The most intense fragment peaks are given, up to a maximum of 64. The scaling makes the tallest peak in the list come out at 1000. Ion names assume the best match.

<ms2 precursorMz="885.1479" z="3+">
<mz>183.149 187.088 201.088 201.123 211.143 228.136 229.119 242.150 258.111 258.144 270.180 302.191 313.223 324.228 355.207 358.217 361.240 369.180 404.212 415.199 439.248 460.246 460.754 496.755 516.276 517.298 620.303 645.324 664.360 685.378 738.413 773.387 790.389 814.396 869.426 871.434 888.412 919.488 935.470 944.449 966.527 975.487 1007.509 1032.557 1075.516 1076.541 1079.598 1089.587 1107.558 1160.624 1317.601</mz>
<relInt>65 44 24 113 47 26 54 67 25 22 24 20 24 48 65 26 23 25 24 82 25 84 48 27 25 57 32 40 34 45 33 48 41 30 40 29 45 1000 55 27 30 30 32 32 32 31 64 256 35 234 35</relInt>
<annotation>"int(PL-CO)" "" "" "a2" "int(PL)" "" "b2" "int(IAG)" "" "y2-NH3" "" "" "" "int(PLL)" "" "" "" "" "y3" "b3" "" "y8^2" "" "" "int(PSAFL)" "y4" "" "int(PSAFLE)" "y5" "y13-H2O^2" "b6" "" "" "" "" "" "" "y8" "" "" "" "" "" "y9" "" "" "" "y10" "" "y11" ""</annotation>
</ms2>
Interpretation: DLWPLLLSAQENIAGIPSAFLEQK (fairly high)
Elemental formula: C123H193N29O36 | Error: +2.1 ppm | Matched intensity: 69% | Bond coverage: 10 of 23 | From protein: Serine/arginine repetitive matrix protein 1 (srrm1, E7F1X7) | Protein positions: 104-127 | Protein's organism: Danio rerio | Neutral mass: 2652.422 Da

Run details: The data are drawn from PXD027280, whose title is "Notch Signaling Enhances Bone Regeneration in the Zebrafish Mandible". Sample species: Danio rerio. Sample details: material: regenerating mandible tissue. Enzymatic digestion was performed using trypsin. Note that the instrument was Q Exactive HF. Fragments with a clear isotope pattern were recalculated as singly charged ions.